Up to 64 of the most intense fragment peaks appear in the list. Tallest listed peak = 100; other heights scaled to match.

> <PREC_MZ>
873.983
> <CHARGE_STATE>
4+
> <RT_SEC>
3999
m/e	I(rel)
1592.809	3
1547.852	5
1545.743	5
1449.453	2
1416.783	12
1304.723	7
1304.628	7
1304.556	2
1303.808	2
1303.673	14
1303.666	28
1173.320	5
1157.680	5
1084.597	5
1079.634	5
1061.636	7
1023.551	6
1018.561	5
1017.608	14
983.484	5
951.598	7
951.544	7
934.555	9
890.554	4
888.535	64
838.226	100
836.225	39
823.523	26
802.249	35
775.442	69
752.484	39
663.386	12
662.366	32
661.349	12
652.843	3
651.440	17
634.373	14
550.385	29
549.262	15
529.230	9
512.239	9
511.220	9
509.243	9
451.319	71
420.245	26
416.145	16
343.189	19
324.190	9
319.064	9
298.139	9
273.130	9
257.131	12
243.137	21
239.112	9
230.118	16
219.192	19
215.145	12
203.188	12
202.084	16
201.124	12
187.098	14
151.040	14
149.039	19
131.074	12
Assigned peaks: y(1) at 451.319, y(2) at 550.385, y(3) at 651.440, y(4) at 752.484, y(5) at 823.523, y(7) at 1079.634, b(1) at 420.245, b(3) at 662.366, b(4) at 775.442, b(5) at 888.535, b(9) at 1303.666, y(6)-NH3 at 934.555, y(7)-H2O at 1061.636, a(3) at 634.373, int(TV) at 201.124, int(SN) at 202.084
Best hit: [+304.2054]-DELILEGNDIELVSNSAALIQQATTVK[+304.2054] [0.90]
Monoisotopic mass: 3491.9184 Da | Bond coverage: 11 of 26 | Protein: Large ribosomal subunit protein uL6 (RPL9, P32969) | Protein positions: 142-168 | Taxon: Homo sapiens | Observed mass: 3491.903 Da | Order not shown by the fragments: E2-L3, E6-D9, I10-I20

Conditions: Origin (species): Homo sapiens. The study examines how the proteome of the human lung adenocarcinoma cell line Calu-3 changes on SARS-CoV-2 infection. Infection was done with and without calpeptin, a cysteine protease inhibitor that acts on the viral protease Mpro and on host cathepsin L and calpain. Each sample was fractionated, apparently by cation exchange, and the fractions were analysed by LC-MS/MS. Recorded for this sample: strain: Calu-3; material: cells. Proteins were proteolysed with trypsin. Tandem mass spectra were obtained on TripleTOF 5600.